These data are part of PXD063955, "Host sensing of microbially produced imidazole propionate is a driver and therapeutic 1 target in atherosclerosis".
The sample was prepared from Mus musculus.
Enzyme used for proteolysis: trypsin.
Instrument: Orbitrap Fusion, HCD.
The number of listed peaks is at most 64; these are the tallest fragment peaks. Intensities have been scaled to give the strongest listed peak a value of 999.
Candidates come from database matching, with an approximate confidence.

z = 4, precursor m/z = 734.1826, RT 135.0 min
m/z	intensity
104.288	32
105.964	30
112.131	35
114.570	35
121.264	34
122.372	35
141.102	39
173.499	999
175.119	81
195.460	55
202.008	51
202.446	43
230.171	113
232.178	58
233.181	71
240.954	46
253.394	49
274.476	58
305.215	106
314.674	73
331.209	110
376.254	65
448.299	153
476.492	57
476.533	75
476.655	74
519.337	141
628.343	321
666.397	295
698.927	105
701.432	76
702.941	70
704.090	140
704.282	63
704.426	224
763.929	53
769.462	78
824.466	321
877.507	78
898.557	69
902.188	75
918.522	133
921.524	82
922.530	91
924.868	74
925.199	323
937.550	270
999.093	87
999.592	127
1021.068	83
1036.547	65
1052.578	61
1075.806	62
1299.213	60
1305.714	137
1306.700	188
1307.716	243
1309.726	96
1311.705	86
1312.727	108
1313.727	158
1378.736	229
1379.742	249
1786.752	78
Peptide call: [TMTpro]-ASK[TMTpro]PMK[TMTpro]PAASDLPVPAEGVR
Probability: 90%
Elemental formula: C112[13C]21H224N28[15N]6O36S; Theoretical neutral mass: 2932.6990 Da; Precursor mass error: +0.8 ppm; Share of listed intensity explained: 40%; Backbone bonds with an ion: 9 of 19; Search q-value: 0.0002; Organism: Mus musculus; Residues the ladder does not order: S2-K3, P4-K6, P7-S10, P13-V14, P15-E17, G18-V19
Annotation:
104.288	32	?
105.964	30	?
112.131	35	?
114.570	35	?
121.264	34	?
122.372	35	?
141.102	39	?
173.499	999	?
175.119	81	y1
195.460	55	?
202.008	51	?
202.446	43	?
230.171	113	?
232.178	58	?
233.181	71	?
240.954	46	?
253.394	49	?
274.476	58	?
305.215	106	cleaved tag
314.674	73	y6^2
331.209	110	y3
376.254	65	b1
448.299	153	b3^2
476.492	57	?
476.533	75	?
476.655	74	?
519.337	141	b6^3
628.343	321	y6
666.397	295	b11^3
698.927	105	?
701.432	76	?
702.941	70	?
704.090	140	b12^3
704.282	63	?
704.426	224	b12^3 iso1
763.929	53	?
769.462	78	b14^3
824.466	321	y8
877.507	78	?
898.557	69	?
902.188	75	?
918.522	133	?
921.524	82	?
922.530	91	?
924.868	74	?
925.199	323	?
937.550	270	y9
999.093	87	b11^2
999.592	127	b11^2 iso1
1021.068	83	?
1036.547	65	?
1052.578	61	y10
1075.806	62	?
1299.213	60	?
1305.714	137	?
1306.700	188	?
1307.716	243	?
1309.726	96	?
1311.705	86	?
1312.727	108	?
1313.727	158	?
1378.736	229	y14
1379.742	249	y14 iso1
1786.752	78	?